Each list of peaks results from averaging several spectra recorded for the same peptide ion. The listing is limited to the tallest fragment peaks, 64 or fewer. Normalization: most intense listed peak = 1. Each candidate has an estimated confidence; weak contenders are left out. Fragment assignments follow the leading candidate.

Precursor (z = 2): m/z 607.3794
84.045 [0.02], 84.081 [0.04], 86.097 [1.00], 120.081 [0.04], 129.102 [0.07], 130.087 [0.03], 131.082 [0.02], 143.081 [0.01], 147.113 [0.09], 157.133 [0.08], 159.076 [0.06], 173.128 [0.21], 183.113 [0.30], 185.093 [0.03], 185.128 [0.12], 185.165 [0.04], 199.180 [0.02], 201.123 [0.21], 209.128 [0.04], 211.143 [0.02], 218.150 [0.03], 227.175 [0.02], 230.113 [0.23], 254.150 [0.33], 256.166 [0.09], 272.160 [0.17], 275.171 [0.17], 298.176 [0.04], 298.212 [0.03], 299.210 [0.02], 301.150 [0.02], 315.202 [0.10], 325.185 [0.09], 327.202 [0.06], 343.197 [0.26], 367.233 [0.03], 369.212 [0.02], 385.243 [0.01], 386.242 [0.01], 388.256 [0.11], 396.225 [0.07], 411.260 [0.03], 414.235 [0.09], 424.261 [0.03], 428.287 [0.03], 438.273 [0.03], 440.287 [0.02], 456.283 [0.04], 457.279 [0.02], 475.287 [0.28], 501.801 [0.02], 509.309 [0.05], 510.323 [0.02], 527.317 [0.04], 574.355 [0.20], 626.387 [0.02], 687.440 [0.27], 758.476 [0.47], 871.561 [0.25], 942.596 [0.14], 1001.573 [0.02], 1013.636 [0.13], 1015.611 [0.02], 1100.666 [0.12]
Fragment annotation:
y1: 147.113
y2: 218.150
y3: 275.171
y4: 388.256
y5: 475.287
y6: 574.355
y7: 687.440
y8: 758.476
y9: 871.561
y10: 942.596
y11: 1013.636
y12: 1100.666
b2: 201.123
b3: 272.160
b4: 343.197
b5: 456.283
b6: 527.317
y1-H2O: 129.102
y1-NH3: 130.087
y5-H2O: 457.279
b2-H2O: 183.113
b3-H2O: 254.150
b4-H2O: 325.185
b5-H2O: 438.273
b6-H2O: 509.309
a2: 173.128
a4: 315.202
a5: 428.287
int(SA-CO): 131.082
int(AA): 143.081
int(AL-CO): 157.133
int(SA): 159.076
int(AL): 185.128
int(SAA): 230.113
int(AAL): 256.166
int(LAI): 298.212
int(AALA): 327.202
imm K-NH3: 84.081
imm L/I: 86.097
Candidate: ISAALAIVSLGAK (50%) or ISAALALVSLGAK (50%)

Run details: The origin of the sample is Mus musculus. Precursor fragmentation: HCD.